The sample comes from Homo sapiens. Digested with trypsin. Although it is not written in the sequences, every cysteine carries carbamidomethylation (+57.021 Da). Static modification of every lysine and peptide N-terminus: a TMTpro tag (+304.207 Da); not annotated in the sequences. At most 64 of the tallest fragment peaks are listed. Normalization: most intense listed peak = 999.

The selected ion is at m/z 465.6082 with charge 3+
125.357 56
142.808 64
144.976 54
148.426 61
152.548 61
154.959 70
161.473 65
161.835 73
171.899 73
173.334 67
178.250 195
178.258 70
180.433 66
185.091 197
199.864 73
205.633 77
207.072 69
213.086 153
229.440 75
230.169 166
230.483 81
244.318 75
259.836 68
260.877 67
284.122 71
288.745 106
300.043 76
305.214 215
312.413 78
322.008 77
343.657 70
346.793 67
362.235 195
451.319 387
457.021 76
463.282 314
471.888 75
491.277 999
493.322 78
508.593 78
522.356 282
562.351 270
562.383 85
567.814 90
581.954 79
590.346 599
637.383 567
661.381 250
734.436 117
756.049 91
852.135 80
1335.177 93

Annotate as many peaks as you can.
y(1) +K: 451.32
y(2) +A: 522.36
y(3) +D: 637.38
y(4) +P: 734.44
b(1) +G: 362.24
b(2) +E: 491.28
b(3) +V: 590.35
b(4) +A: 661.38
a(2): 463.28
a(3): 562.35
internal-PD-CO: 185.09
internal-PD: 213.09
internal-APD: 284.12
whole tag: 305.21

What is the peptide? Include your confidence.
GEVAPDAK, confident

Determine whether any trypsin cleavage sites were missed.
Count: 0.

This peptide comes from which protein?
Galectin-1 (LGALS1, P09382), residues 22 to 29.

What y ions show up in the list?
y1, y2, y3 and y4.

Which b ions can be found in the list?
b1, b2, b3 and b4.